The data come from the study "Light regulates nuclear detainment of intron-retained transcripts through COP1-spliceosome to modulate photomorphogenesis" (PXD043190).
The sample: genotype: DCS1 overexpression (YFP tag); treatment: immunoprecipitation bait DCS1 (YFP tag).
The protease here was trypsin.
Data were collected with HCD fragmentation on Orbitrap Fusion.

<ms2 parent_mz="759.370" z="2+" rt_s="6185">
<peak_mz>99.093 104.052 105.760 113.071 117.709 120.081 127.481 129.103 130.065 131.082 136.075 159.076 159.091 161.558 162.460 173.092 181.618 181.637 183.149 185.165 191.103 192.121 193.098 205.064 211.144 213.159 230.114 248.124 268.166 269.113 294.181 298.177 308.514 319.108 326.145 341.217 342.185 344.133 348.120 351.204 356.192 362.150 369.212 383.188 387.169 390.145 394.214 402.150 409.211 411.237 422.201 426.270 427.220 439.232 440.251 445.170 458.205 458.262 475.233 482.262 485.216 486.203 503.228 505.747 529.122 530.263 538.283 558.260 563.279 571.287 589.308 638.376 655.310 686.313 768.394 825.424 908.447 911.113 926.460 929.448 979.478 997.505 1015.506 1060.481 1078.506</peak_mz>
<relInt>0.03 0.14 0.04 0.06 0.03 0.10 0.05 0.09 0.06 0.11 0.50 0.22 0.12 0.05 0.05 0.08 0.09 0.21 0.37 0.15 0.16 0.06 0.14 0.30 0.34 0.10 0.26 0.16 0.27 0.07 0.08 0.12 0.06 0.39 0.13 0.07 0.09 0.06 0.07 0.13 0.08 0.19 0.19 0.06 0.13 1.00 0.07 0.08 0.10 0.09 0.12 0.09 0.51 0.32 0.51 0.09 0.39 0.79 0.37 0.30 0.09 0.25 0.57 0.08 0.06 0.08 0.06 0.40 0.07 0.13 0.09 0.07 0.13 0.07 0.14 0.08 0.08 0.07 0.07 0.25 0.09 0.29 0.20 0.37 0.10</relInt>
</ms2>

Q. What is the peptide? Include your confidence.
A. M[Oxidation]GNALPLTDMPLGTA (prob. 99%)

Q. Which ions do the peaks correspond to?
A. 104.052 is immonium M; 131.082 is GT-CO internal; 159.076 is GT internal; 173.092 is y2-H2O; 183.149 is LP-CO internal; 191.103 is y2; 205.064 is b2; 211.144 is LP internal; 230.114 is y3-H2O; 248.124 is y3; 268.166 is PLG internal; 319.108 is b3; 326.145 is b4-CH4SO; 342.185 is MPL internal; 348.120 is TDM internal; 356.192 is GNAL internal; 362.150 is a4; 369.212 is PLGT internal; 390.145 is b4; 427.220 is PLTD internal; 439.232 is b5-CH4SO; 440.251 is y5-H2O; 458.262 is y5; 475.233 is a5; 485.216 is b5-H2O; 486.203 is b5-NH3; 503.228 is b5; 558.260 is PLTDM internal; 571.287 is y6-H2O; 589.308 is y6; 655.310 is PLTDMP internal; 686.313 is y7-H2O; 929.448 is b9; 997.505 is y10-H2O; 1015.506 is y10; 1060.481 is b10